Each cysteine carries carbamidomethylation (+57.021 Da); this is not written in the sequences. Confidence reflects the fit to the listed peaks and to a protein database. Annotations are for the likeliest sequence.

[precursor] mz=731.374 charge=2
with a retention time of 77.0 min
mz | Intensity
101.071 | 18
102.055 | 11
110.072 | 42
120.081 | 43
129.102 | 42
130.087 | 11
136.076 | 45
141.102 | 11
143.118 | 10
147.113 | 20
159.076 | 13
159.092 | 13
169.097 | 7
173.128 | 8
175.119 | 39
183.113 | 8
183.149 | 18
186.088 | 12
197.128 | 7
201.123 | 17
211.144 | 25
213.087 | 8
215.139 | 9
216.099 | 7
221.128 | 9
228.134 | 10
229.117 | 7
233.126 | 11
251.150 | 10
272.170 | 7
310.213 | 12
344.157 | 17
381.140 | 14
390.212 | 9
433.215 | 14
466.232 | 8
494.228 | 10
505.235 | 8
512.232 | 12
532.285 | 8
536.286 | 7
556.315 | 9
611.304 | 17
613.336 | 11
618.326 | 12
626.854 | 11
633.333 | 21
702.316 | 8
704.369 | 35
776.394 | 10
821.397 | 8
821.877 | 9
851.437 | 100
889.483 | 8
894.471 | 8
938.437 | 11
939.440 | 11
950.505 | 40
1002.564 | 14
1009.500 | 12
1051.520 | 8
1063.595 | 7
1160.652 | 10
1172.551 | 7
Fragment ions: 102.055 (a1+), 120.081 (imm(F)), 159.076 (a2+), 175.119 (y1+), 310.213 (PLV internal), 381.140 (b4-H2O+), 433.215 (y4+), 494.228 (b5-H2O+), 512.232 (b5+), 532.285 (y5+), 611.304 (b6+), 633.333 (y6+), 704.369 (y7+), 851.437 (y8+), 950.505 (y9+), 1063.595 (y10+), 1160.652 (y11+)
Sequence: EGDPLVFATVGSNR, almost certain
Chemical formula: C63H100N18O22
Calculated monoisotopic mass: 1460.7260 Da
Share of listed intensity explained: 40%
Bond coverage: 9 of 13
Source protein: Polycomb protein EED (EED, O75530)
Organism: Homo sapiens

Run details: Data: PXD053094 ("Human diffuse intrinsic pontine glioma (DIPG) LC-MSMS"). organism=Homo sapiens. Sample conditions: material: anti-Flag immunoprecipitate from whole-cell lysate; extract: Flag affinity pull-down, SDS-PAGE gel bands. Digestion was done with trypsin. The spectra come from Q Exactive HF, and fragmentation was by HCD.